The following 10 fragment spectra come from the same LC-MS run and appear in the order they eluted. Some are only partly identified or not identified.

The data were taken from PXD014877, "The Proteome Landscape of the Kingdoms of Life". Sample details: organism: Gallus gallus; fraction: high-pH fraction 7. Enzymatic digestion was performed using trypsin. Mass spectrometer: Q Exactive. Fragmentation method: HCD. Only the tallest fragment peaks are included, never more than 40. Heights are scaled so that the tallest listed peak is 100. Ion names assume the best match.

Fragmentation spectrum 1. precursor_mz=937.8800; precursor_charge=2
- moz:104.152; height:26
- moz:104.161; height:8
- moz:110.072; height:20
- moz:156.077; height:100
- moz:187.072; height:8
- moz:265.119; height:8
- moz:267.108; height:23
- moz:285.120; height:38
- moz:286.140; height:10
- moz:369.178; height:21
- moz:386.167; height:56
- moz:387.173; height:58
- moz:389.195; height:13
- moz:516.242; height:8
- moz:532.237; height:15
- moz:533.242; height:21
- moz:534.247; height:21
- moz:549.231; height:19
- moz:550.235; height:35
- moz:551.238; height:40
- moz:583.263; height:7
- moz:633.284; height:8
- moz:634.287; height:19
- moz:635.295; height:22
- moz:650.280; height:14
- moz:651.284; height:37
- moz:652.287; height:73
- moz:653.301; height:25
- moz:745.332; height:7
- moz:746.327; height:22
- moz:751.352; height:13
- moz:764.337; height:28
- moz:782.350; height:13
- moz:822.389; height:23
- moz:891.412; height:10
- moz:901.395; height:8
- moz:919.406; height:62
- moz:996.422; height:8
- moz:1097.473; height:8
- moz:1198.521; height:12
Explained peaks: 996.422 y9 | 1097.473 y10 +T | 549.231 y10^2 | 1198.521 y11 +T
Suggested sequence: EDVM[Oxidation]DATTSSQTSSEDR (prob. 60%)
Observed mass: 1873.745 Da

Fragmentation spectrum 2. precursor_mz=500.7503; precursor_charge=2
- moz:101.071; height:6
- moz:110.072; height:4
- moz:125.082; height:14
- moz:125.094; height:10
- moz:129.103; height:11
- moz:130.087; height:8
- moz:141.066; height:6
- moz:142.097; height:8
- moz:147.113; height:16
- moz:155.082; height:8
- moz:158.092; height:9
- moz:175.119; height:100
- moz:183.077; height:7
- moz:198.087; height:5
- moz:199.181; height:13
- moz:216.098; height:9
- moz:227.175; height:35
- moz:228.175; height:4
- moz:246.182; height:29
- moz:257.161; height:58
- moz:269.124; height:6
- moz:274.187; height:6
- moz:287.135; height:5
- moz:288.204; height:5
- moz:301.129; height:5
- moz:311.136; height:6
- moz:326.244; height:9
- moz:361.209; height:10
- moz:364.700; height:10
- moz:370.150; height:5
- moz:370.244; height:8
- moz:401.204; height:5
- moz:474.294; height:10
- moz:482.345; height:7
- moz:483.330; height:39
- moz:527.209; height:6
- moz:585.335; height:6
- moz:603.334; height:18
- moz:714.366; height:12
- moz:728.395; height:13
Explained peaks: 147.113 y1 +K | 246.182 y2 +V | 361.209 y3 +D | 474.294 y4 +L | 603.334 y5 +E | 183.077 b2 +[Gln->pyro-Glu]-QA | 527.209 b5 +SQE | 129.103 y1-H2O | 130.087 y1-NH3 | 714.366 y6-NH3 | 401.204 y7-NH3^2 | 155.082 a2 | 269.124 int. ASQ-H2O | 287.135 int. ASQ | 101.071 imm Q
Suggested sequence: [Gln->pyro-Glu]-QASQELDVK (prob. 99%)
Modified residues: cyclisation to pyroglutamate on the N-terminus
Observed mass: 999.486 Da

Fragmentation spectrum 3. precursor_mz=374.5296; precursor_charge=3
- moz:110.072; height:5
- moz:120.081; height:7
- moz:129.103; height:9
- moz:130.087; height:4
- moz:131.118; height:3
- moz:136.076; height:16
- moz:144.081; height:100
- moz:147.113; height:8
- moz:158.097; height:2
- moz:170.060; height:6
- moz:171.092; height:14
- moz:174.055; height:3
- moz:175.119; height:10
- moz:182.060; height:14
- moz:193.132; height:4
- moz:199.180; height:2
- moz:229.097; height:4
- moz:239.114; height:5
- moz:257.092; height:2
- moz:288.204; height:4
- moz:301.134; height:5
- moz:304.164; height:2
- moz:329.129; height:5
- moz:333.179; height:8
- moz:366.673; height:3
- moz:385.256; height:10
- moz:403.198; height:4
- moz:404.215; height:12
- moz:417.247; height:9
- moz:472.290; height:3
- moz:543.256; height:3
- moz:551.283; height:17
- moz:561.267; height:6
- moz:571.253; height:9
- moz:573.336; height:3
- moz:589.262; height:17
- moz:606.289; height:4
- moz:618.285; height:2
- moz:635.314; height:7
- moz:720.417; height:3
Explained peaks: 175.119 y1 +R | 288.204 y2 +I | 385.256 y3 +P | 193.132 y3^2 | 472.290 y4 +S | 573.336 y5 +T | 110.072 imm H | 120.081 imm F | 136.076 imm Y
Suggested sequence: YTHFTSPIR (prob. 98%)
Modified residues: none
Observed mass: 1120.567 Da

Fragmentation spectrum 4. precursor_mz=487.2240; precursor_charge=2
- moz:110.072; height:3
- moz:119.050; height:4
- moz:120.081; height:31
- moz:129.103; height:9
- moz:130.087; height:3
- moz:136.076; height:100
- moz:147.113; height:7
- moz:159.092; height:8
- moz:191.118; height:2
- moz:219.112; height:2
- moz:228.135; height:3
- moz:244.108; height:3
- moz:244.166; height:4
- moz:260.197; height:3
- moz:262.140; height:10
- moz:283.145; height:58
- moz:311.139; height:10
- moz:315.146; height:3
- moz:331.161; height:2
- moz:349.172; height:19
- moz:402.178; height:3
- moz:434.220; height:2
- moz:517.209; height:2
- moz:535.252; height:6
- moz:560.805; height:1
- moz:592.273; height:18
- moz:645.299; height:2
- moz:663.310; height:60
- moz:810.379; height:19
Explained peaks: 147.113 y1 +K | 262.140 y2 +D | 349.172 y3 +S | 535.252 y4 +W | 592.273 y5 +G | 663.310 y6 +A | 810.379 y7 +F | 311.139 b2 +YF | 129.103 y1-H2O | 130.087 y1-NH3 | 331.161 y3-H2O | 645.299 y6-H2O | 283.145 a2 | 191.118 int. FA-CO | 219.112 int. FA | 244.108 int. GW | 315.146 int. AGW | 402.178 int. AGWS | 120.081 imm F | 136.076 imm Y | 159.092 imm W
Suggested sequence: YFAGWSDK (prob. 99%)
Modified residues: none
Species: Gallus gallus
Observed mass: 972.433 Da

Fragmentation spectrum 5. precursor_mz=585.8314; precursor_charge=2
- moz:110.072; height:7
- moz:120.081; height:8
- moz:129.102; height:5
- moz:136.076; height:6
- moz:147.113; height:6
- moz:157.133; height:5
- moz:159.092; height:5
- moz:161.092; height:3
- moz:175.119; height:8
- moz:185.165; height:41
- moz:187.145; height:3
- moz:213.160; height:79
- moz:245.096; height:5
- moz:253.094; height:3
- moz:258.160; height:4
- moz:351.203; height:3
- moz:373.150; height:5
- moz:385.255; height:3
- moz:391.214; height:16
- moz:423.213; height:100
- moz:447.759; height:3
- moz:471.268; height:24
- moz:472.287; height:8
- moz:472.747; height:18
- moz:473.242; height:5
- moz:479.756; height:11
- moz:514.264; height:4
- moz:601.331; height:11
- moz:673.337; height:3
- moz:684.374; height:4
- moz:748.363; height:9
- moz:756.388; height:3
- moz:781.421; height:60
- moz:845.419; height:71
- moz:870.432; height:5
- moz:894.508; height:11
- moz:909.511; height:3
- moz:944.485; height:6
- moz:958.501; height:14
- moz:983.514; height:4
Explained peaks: 175.119 y1 +R | 385.255 y3 +PI | 472.287 y4 +S | 601.331 y5 +E | 748.363 y6 +M[Oxidation] | 845.419 y7 +P | 423.213 y7^2 | 958.501 y8 +I | 479.756 y8^2 | 213.160 b2 +IV | 781.421 y7-CH4SO | 391.214 y7-CH4SO^2 | 894.508 y8-CH4SO | 447.759 y8-CH4SO^2 | 185.165 a2 | 245.096 int. PM[Oxidation]
Suggested sequence: IVIPM[Oxidation]ESPIR (prob. 99%)
Modified residues: oxidation on M5
Observed mass: 1169.648 Da

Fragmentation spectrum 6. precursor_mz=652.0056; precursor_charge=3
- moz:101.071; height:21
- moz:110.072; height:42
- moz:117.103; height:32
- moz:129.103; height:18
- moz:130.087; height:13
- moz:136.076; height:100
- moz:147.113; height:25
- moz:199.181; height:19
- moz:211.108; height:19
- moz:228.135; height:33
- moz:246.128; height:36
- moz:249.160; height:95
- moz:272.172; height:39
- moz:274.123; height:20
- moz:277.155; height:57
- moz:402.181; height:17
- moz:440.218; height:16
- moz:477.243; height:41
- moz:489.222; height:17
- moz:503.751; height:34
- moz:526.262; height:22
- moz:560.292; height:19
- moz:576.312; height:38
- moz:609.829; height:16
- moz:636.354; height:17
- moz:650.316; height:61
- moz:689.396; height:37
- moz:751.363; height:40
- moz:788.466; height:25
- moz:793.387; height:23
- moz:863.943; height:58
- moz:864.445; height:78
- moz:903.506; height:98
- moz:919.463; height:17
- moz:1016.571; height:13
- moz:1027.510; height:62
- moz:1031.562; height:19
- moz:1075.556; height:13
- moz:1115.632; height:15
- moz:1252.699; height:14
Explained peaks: 147.113 y1 +K | 1115.632 y10 | 1252.699 y11 +H | 863.943 y15^2 | 228.135 b2 +VQ | 129.103 y1-H2O | 130.087 y1-NH3 | 919.463 y16-NH3^2 | 211.108 b2-NH3 | 101.071 imm Q | 110.072 imm H | 136.076 imm Y
Suggested sequence: VQSSYHHSVQEIGELLK (prob. 90%)
Modified residues: none
Species: Gallus gallus
Observed mass: 1952.995 Da
Likely interfering peptide: YLYLTPQDYK, charge 2, m/z 652.33; its peaks: 277.155 b2 | 440.218 b3 | 650.316 y5 | 751.363 y6 | 864.445 y7 | 1027.510 y8

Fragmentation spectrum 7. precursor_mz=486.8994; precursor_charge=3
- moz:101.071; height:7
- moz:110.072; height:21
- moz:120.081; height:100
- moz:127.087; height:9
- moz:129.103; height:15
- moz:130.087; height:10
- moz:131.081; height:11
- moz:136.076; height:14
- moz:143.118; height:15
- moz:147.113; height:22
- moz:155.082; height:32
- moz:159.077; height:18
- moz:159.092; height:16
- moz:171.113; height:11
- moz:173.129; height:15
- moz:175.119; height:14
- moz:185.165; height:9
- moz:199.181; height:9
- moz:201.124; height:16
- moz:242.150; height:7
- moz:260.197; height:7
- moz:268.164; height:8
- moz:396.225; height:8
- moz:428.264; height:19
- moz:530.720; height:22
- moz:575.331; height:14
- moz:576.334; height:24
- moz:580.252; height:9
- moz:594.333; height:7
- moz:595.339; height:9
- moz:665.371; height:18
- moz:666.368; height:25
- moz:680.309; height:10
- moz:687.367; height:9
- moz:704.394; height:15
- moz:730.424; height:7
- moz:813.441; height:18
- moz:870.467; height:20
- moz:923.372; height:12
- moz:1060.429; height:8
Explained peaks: 147.113 y1 +K | 923.372 y6 | 1060.429 y7 +H | 530.720 y7^2 | 580.252 y8^2 +V | 680.309 y10^2 +SI | 665.371 b6 | 129.103 y1-H2O | 130.087 y1-NH3 | 110.072 imm H | 159.092 imm W
Suggested sequence: VSIVHEDWC[Carbamidomethyl]WK (prob. 99%)
Modified residues: carbamidomethylation on C9
Species: Gallus gallus
Observed mass: 1457.676 Da

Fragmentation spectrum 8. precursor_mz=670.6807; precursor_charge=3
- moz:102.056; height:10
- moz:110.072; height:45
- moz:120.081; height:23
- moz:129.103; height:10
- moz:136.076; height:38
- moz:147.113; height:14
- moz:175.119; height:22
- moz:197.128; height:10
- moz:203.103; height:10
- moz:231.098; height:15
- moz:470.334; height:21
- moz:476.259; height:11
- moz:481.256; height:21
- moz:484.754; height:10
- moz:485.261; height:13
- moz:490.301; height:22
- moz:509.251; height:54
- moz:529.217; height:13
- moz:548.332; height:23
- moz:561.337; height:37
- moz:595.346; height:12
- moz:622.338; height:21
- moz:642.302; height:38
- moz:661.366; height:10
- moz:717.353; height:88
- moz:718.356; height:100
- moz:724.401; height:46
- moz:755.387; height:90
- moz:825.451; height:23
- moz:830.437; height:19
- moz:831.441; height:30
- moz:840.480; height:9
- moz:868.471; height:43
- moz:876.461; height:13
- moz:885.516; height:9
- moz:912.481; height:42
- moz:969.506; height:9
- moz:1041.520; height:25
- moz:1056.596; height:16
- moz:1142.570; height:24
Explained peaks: 175.119 y1 +R | 490.301 y4 +TTI | 561.337 y5 +A | 724.401 y6 +Y | 825.451 y7 +T | 912.481 y8 +S | 1041.520 y9 +E | 1142.570 y10 +T | 529.217 b4 | 642.302 b5 +L | 755.387 b6 +L | 868.471 b7 +I | 969.506 b8 +T | 485.261 b8^2 | 476.259 b8-H2O^2 | 840.480 a7 | 203.103 int. TT | 231.098 int. TE | 102.056 imm E | 136.076 imm Y
Suggested sequence: C[Carbamidomethyl]RPDLLITESTYATTIR (prob. 99%)
Modified residues: carbamidomethylation on C1
Species: Gallus gallus
Observed mass: 2009.020 Da

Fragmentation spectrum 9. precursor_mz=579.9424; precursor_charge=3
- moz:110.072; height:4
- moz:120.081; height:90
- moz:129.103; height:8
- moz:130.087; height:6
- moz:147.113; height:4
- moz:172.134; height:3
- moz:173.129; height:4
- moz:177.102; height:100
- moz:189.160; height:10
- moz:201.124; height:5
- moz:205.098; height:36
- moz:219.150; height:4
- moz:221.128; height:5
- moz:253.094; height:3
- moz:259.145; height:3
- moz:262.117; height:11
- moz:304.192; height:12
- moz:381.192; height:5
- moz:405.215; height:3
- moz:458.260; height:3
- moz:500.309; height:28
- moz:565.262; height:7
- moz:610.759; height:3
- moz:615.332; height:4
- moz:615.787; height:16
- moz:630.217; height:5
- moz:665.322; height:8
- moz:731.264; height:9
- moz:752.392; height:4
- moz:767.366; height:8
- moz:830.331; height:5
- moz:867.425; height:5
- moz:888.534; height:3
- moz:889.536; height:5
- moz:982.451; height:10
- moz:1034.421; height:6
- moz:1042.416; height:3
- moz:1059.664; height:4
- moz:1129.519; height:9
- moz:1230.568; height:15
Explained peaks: 1230.568 y10 | 615.787 y10^2 | 665.322 y11^2 +V | 767.366 y13^2 +GF | 205.098 b2 +GF | 262.117 b3 +G | 177.102 a2 | 120.081 imm F
Suggested sequence: GFGFVRFGSYDAQMR (prob. 90%)
Modified residues: none
Species: Drosophila melanogaster
Observed mass: 1736.805 Da

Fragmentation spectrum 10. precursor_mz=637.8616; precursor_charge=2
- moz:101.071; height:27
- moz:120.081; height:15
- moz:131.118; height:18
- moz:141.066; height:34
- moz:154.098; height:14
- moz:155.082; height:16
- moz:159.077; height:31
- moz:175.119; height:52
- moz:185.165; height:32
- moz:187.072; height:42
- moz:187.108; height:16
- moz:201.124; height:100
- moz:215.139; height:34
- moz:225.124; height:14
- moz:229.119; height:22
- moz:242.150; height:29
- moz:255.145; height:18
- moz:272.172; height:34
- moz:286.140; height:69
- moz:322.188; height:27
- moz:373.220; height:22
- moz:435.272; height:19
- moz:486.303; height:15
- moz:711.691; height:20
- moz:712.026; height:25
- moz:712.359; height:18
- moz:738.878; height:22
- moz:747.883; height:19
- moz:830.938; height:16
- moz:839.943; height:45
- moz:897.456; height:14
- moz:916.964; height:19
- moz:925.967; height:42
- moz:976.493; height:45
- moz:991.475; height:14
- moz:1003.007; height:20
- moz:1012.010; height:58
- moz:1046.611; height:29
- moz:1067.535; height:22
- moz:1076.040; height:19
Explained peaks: 1046.611 y10 | 229.119 b2 +DI | 201.124 a2
Suggested sequence: DISSTLIVLADK (prob. 45%) or ADVISKRTQTR (prob. 10%)
Different peptides fit this precursor.
Observed mass: 1273.709 Da